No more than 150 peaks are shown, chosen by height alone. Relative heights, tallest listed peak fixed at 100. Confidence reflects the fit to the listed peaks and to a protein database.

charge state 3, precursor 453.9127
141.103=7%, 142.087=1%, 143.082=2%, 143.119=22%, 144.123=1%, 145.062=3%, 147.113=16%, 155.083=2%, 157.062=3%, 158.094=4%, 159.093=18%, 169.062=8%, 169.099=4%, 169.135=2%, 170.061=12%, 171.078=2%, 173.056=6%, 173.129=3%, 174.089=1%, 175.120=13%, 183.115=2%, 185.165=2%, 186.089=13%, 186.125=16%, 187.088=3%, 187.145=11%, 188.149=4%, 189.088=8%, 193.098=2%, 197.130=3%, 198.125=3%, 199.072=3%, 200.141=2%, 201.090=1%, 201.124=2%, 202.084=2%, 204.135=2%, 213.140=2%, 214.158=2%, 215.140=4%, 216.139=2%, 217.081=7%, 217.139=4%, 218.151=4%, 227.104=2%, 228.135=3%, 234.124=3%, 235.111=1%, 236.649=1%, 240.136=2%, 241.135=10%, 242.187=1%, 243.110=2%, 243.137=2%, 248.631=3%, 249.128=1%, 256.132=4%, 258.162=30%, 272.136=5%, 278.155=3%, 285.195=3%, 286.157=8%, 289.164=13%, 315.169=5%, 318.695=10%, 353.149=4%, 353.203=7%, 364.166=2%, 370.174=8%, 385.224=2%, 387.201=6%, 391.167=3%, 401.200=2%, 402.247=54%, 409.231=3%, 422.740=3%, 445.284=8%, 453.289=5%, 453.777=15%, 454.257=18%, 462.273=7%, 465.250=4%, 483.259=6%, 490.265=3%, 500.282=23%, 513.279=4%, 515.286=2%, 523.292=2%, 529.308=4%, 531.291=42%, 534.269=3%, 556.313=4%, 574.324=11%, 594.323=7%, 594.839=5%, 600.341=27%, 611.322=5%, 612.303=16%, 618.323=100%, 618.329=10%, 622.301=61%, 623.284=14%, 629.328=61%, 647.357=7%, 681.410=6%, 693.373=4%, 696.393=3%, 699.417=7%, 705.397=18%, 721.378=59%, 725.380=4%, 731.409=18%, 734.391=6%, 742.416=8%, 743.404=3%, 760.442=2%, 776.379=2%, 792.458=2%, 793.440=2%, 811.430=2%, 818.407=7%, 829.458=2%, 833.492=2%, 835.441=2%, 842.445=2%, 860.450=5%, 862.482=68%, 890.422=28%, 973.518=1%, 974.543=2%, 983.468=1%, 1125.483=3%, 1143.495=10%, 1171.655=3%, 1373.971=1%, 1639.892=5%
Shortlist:
1. NSK(cam)IEISELNR, 40%
2. (cam)-NSKIEISELNR, 30%
The fragments leave the site open.
Labelled peaks, assuming the first: 158.094: y1-NH3, 174.089: a2, 175.120: y1, 202.084: b2, 272.136: y2-NH3, 289.164: y2, 315.169: b5++, 370.174: b3-NH3, 385.224: y3-NH3, 387.201: b3, 402.247: y3, 483.259: b4-NH3, 500.282: b4, 513.279: y4-H2O, 515.286: internal-SK(cam)IE, 531.291: y4, 611.322: b5-H2O, 612.303: b5-NH3, 618.323: y5, 629.328: b5, 725.380: b6-NH3, 731.409: y6, 742.416: b6, 811.430: b7-H2O, 842.445: y7-H2O, 860.450: y7

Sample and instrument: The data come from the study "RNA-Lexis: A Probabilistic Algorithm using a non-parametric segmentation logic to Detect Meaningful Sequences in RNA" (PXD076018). Origin (species): Homo sapiens. The proteins were cleaved with trypsin. What were the spectra measured on? Orbitrap Exploris 480. Note that fragments of known charge are reported as if singly charged.